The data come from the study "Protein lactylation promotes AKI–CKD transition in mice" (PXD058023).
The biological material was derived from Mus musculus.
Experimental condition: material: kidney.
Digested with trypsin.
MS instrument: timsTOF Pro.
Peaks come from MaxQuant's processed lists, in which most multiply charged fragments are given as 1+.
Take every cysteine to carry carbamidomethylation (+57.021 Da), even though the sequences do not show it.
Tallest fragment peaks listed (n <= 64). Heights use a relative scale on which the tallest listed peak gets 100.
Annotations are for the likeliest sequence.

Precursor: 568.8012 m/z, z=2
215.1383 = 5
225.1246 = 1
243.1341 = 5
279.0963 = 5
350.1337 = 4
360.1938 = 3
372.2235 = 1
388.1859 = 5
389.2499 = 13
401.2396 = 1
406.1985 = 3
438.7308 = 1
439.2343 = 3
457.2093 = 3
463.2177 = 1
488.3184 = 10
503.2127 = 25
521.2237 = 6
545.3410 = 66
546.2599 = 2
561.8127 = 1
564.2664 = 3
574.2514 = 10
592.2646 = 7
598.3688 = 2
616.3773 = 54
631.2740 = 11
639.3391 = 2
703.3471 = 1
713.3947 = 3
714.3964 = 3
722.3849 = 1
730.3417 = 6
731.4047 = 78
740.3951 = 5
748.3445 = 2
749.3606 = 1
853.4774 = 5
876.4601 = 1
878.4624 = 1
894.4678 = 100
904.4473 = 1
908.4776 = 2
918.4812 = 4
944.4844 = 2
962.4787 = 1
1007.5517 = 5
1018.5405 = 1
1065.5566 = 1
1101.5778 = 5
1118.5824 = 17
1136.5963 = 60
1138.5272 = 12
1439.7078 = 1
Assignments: 389.25 = y2 | 488.32 = y3 | 545.34 = y4 | 616.38 = y5 | 731.40 = y6 | 894.47 = y7 | 1007.55 = y8 | 243.13 = b2 | 406.20 = b3 | 521.22 = b4 | 592.26 = b5 | 748.34 = b7 | 962.48 = b8 | 372.22 = y2-NH3 | 713.39 = y6-H2O | 876.46 = y7-H2O | 438.73 = y7-H2O(2+) | 225.12 = b2-H2O | 388.19 = b3-H2O | 503.21 = b4-H2O | 574.25 = b5-H2O | 631.27 = b6-H2O | 730.34 = b7-H2O | 215.14 = a2 | 564.27 = a5 | 1136.60 = precursor | 279.10 = int YD | 350.13 = int YDA | 463.22 = int LYDA
ID: ELYDAGVK[hydroxyisobutyryl]R (fairly confident, 90%)
Formula: C50H81N13O17
Theoretical neutral mass: 1135.5873 Da
Precursor mass error: +0.4 ppm
Explained intensity: 86%
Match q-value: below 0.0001
Protein: Annexin A2 (Anxa2, P07356)
Location: 197-205
Taxon: Mus musculus
Observed mass: 1135.588 Da
Residues whose order the peaks leave open: none